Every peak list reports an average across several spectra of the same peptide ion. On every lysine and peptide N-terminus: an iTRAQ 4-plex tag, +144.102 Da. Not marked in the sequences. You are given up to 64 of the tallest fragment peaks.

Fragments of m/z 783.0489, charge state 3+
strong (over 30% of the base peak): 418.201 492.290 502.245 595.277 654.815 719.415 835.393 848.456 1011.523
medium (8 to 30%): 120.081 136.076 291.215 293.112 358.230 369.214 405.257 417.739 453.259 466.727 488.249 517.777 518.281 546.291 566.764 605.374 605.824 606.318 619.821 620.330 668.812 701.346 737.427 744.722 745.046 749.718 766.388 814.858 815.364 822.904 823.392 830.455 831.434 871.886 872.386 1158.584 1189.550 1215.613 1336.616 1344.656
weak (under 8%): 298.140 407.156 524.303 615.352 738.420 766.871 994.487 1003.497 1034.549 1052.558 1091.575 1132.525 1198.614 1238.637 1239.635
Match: GRPS[Phospho]VNPAEGFYENISNK
Estimated probability: 99%
Alternatives: n/a
Modified residues: phosphorylation on S4
Formula: C94[13C]6H156N27[15N]2O34P
Theoretical neutral mass: 2346.1249 Da
Matched intensity: 84%
Cleavages seen: 13 of 17
Source protein: Germinal center-associated signaling and motility protein (Gcsam, Q6RFH4)
Species: Mus musculus
Peak labels: 291.215 y1, 405.257 y2, 492.290 y3, 605.374 y4, 719.415 y5, 848.456 y6, 1011.523 y7, 1158.584 y8, 1215.613 y9, 1344.656 y10, 358.230 b2, 835.393 b6, 418.201 b6²⁺, 466.727 b7²⁺, 502.245 b8²⁺, 1132.525 b9, 566.764 b9²⁺, 1189.550 b10, 595.277 b10²⁺, 1336.616 b11, 668.812 b11²⁺, 814.858 b13²⁺, 871.886 b14²⁺, 830.455 y6-H2O, 831.434 y6-NH3, 994.487 y7-NH3, 524.303 b4-H3PO4, 369.214 b6-H3PO4²⁺, 417.739 b7-H3PO4²⁺, 453.259 b8-H3PO4²⁺, 1034.549 b9-H3PO4, 517.777 b9-H3PO4²⁺, 1091.575 b10-H3PO4, 546.291 b10-H3PO4²⁺, 1238.637 b11-H3PO4, 619.821 b11-H3PO4²⁺, 822.904 b14-H3PO4²⁺, 293.112 int. YE, 298.140 int. PAE, 407.156 int. YEN, 120.081 immonium F, 136.076 immonium Y, 518.281 b9-H3PO4²⁺ 13C, 620.330 b11-H3PO4²⁺ 13C, 815.364 b13²⁺ 13C, 823.392 b14-H3PO4²⁺ 13C, 872.386 b14²⁺ 13C, 1239.635 b11-H3PO4 13C

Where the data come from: Sample organism: Mus musculus. Dissociation method: HCD.